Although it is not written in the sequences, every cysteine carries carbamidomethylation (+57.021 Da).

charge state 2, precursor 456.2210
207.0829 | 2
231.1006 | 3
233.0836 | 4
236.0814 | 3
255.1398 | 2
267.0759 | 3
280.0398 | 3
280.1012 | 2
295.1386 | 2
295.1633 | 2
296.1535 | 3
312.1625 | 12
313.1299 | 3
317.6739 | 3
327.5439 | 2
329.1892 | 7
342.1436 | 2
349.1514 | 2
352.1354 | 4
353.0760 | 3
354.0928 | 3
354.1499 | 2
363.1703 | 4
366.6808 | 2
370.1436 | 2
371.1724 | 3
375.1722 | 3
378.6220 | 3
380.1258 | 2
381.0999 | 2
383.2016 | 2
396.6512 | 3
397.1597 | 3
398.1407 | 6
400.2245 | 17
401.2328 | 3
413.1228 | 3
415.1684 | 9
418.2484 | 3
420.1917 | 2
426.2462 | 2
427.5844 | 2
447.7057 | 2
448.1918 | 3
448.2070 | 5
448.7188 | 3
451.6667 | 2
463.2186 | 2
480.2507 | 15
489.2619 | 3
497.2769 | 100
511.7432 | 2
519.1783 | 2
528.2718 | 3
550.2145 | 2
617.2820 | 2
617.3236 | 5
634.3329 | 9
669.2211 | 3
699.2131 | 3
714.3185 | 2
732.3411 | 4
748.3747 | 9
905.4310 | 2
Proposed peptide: YNHPAGPR, probability 99%
PTMs: none | Molecular formula: C40H58N14O11 | Calculated monoisotopic mass: 910.4409 Da | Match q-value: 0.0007 | Precursor neutral mass: 910.427 Da | Cleavage: one end was not made by the enzyme
Interpreted peaks:
207.0829 | 2 none
231.1006 | 3 none
233.0836 | 4 none
236.0814 | 3 none
255.1398 | 2 y2-NH3
267.0759 | 3 none
280.0398 | 3 none
280.1012 | 2 none
295.1386 | 2 none
295.1633 | 2 none
296.1535 | 3 none
312.1625 | 12 y3-NH3
313.1299 | 3 none
317.6739 | 3 y6 2+
327.5439 | 2 none
329.1892 | 7 y3
342.1436 | 2 none
349.1514 | 2 none
352.1354 | 4 none
353.0760 | 3 none
354.0928 | 3 none
354.1499 | 2 none
363.1703 | 4 int. HPAG
366.6808 | 2 none
370.1436 | 2 none
371.1724 | 3 none
375.1722 | 3 none
378.6220 | 3 none
380.1258 | 2 none
381.0999 | 2 none
383.2016 | 2 y4-NH3
396.6512 | 3 none
397.1597 | 3 b3-H2O
398.1407 | 6 b3-NH3
400.2245 | 17 y4
401.2328 | 3 none
413.1228 | 3 none
415.1684 | 9 b3
418.2484 | 3 none
420.1917 | 2 int. NHPA
426.2462 | 2 none
427.5844 | 2 none
447.7057 | 2 prec-NH3 2+
448.1918 | 3 none
448.2070 | 5 none
448.7188 | 3 none
451.6667 | 2 none
463.2186 | 2 none
480.2507 | 15 y5-NH3
489.2619 | 3 none
497.2769 | 100 y5
511.7432 | 2 none
519.1783 | 2 none
528.2718 | 3 none
550.2145 | 2 none
617.2820 | 2 none
617.3236 | 5 none
634.3329 | 9 y6
669.2211 | 3 none
699.2131 | 3 none
714.3185 | 2 none
732.3411 | 4 none
748.3747 | 9 y7
905.4310 | 2 none

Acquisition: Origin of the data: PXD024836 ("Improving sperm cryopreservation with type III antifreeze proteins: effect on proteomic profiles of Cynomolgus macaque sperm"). Sample details: organism: Macaca fascicularis; material: sperm. The protein sample was treated with trypsin for digestion. The instrument used was timsTOF Pro.